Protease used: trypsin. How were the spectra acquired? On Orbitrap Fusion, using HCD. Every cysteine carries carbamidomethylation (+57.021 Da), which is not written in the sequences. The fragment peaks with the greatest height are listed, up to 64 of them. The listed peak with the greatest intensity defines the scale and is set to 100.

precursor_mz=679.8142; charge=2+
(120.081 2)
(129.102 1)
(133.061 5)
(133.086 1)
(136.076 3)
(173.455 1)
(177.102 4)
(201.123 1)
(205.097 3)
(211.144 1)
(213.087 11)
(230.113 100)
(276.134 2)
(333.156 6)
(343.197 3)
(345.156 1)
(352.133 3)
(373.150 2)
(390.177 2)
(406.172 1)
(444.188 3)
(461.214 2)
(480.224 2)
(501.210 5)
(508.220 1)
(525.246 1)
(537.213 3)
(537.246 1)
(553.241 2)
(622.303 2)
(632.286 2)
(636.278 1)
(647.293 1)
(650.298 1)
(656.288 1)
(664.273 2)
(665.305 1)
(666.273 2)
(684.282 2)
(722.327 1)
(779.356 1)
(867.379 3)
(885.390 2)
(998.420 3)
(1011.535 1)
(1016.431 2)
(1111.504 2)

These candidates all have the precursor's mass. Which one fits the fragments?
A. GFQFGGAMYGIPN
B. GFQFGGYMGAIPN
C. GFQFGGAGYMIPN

Choice C (GFQFGGAGYMIPN). Matches (b and y ions) = 9 for A, 8 for B and 11 for C.

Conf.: secure
Fragment annotation: 133.061 -> y1, 230.113 -> y2, 343.197 -> y3, 205.097 -> b2, 333.156 -> b3, 480.224 -> b4, 537.246 -> b5, 665.305 -> b7, 722.327 -> b8, 885.390 -> b9, 1016.431 -> b10, 213.087 -> y2-NH3, 647.293 -> b7-H2O, 867.379 -> b9-H2O, 998.420 -> b10-H2O, 1111.504 -> b11-H2O, 177.102 -> a2, 211.144 -> int IP, 276.134 -> int FQ, 352.133 -> int GYM, 390.177 -> int QFGG, 120.081 -> imm(F), 136.076 -> imm(Y)